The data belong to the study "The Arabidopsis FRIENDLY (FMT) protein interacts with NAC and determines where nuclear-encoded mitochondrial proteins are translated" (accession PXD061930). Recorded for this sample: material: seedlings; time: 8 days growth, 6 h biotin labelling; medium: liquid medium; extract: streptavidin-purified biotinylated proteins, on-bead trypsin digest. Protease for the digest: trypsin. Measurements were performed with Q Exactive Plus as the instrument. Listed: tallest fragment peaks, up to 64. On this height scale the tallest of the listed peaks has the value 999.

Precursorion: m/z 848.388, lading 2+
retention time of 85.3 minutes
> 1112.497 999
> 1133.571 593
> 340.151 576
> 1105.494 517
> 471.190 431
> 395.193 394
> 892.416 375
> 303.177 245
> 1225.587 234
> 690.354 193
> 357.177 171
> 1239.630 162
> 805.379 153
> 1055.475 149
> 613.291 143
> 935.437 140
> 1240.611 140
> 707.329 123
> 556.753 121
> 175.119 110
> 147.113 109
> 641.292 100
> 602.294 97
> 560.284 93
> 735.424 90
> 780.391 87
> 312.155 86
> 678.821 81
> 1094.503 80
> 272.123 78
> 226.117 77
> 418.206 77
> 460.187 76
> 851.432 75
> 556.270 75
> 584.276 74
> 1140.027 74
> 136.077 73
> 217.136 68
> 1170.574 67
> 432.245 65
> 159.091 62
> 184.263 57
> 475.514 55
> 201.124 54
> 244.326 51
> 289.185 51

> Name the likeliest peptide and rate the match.
(pyro)-QEVMIGYSDSGKDAGR (0.99)

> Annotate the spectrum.
136.08 immonium Y; 175.12 y(1); 303.18 y(3); 312.16 a(3); 340.15 b(3); 418.21 y(4); 471.19 b(4); 556.75 y(11)^2+; 584.28 b(5); 613.29 y(12)^2+; 641.29 b(6); 678.82 y(13)^2+; 690.35 y(7); 805.38 y(8); 892.42 y(9); 1055.48 y(10); 1112.50 y(11); 1225.59 y(12)

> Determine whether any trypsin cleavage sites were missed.
The sequence shows 1: after K12.

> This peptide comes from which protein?
Phosphoenolpyruvate carboxylase 2 (PPC2, Q5GM68), residues 588 to 603; the same sequence is also encoded elsewhere (other genes: 7).